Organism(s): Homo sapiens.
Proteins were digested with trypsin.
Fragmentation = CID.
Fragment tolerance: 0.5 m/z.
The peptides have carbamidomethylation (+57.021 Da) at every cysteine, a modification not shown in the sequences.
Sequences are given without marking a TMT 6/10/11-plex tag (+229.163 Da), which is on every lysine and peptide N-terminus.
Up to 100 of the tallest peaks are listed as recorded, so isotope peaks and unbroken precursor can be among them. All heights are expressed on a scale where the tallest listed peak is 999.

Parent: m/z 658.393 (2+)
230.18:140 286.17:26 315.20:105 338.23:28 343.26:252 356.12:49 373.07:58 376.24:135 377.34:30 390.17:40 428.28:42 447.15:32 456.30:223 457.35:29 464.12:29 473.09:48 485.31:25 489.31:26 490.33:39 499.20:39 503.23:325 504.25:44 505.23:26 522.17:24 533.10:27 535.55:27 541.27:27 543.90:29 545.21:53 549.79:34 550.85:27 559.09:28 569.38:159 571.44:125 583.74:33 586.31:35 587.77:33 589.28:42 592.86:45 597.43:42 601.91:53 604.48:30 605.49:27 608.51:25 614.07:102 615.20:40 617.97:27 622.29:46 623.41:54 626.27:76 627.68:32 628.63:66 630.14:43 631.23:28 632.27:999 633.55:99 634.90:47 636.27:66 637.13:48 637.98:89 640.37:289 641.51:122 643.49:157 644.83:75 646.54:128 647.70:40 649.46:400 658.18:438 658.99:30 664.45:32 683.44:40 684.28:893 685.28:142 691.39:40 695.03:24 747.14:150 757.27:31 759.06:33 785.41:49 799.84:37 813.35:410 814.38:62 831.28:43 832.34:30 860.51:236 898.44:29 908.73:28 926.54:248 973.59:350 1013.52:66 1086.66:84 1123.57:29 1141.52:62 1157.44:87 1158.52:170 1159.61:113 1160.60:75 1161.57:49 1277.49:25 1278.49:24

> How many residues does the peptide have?
Residue count: 9.

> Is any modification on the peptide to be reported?
No modifications to list.

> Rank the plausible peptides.
LLLDEISQR
Estimated confidence: 99%

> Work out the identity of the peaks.
632.27 [y5]; 684.28 [b4]; 813.35 [b5]; 649.46 [prec-H2O(2+)]; 973.59 [y8]; 503.23 [y4]; 343.26 [b1]; 926.54 [b6]; 860.51 [y7]; 456.30 [b2]; 569.38 [b3]; 747.14 [y6]; 685.28 [b4 iso1]; 315.20 [a1]; 1013.52 [b7]; 814.38 [b5 iso1]; 1141.52 [b8]; 504.25 [y4 iso1]; 428.28 [a2]; 390.17 [y3]; 1123.57 [b8-H2O]; 457.35 [b2 iso1]; 286.17 [y2-NH3]; 485.31 [y4-H2O]

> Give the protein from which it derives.
ATP-binding cassette sub-family C member 4 (ABCC4, O15439), residues 390 to 398.

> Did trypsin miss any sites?
No site was missed.